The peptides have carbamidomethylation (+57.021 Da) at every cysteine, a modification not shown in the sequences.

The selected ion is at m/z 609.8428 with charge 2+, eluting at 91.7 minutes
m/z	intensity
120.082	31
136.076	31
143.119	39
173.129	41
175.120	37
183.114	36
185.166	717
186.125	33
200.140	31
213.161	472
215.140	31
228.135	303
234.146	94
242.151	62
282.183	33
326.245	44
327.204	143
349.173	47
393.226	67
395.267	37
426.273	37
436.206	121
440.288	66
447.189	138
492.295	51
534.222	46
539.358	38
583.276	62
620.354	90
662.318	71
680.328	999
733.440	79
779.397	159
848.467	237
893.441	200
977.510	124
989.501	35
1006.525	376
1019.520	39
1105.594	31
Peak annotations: [(680.328, "y6"), (185.166, "a2"), (213.161, "b2"), (1006.525, "y9"), (228.135, "int. LN"), (893.441, "y8"), (779.397, "y7"), (327.204, "int. VLN"), (447.189, "int. PFSD"), (436.206, "y4"), (234.146, "y2"), (662.318, "y6-18"), (440.288, "b4"), (583.276, "y5"), (349.173, "y3"), (534.222, "int. PFSDS"), (326.245, "b3"), (539.358, "b5"), (426.273, "int. VLNV"), (989.501, "y9-17"), (1105.594, "y10"), (120.082, "immonium F"), (200.140, "int. LN-28")]
Assignment: LVLNVPFSDSK (confidence 99%)
Chemical formula: C56H91N13O17
Calculated mass: 1217.6656 Da
Error: +4.5 ppm
Explained intensity: 80%
Protein: Protein-arginine deiminase type-1 (PADI1, Q9ULC6)
Location: 199-209
Order not fixed by the main ion series: S10-K11

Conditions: The specimen is from Homo sapiens. Conditions of this sample: material: saliva; clinical group: healthy. The proteins underwent trypsin digestion. Which fragmentation method? HCD.